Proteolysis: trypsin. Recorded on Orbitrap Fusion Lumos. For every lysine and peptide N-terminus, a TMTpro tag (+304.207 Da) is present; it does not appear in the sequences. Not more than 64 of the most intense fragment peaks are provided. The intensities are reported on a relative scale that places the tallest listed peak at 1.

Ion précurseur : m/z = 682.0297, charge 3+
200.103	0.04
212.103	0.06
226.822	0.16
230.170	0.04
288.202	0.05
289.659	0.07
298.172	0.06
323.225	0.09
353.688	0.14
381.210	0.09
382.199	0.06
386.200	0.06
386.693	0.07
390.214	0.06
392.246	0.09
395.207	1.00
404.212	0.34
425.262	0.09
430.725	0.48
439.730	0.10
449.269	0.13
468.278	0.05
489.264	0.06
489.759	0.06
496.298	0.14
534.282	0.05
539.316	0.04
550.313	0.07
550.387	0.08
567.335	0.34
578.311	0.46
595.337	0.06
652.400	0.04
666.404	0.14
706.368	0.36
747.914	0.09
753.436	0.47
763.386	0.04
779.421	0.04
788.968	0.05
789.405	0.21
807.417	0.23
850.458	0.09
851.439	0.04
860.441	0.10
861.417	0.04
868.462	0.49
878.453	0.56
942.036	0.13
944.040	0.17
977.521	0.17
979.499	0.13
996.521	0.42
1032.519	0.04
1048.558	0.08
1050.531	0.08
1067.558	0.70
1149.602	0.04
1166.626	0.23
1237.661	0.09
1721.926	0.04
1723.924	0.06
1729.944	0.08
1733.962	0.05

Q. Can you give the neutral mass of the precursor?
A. It is 2043.067 Da, since (m/z − 1.00728) × 3 gives that value.

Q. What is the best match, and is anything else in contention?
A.
1. SGEQTAVAQDSVAAHLR (0.99)

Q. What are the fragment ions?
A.
288.202  y2
425.262  y3
496.298  y4
567.335  y5
666.404  y6
753.436  y7
868.462  y8
996.521  y9
1067.558  y10
534.282  y10++
1166.626  y11
1237.661  y12
392.246  b1
449.269  b2
578.311  b3
706.368  b4
807.417  b5
878.453  b6
977.521  b7
1048.558  b8
850.458  y8-H2O
851.439  y8-NH3
979.499  y9-NH3
489.759  y9-H2O++
1050.531  y10-NH3
1149.602  y11-NH3
789.405  b5-H2O
860.441  b6-H2O
550.313  a3
779.421  a5
200.103  int AQ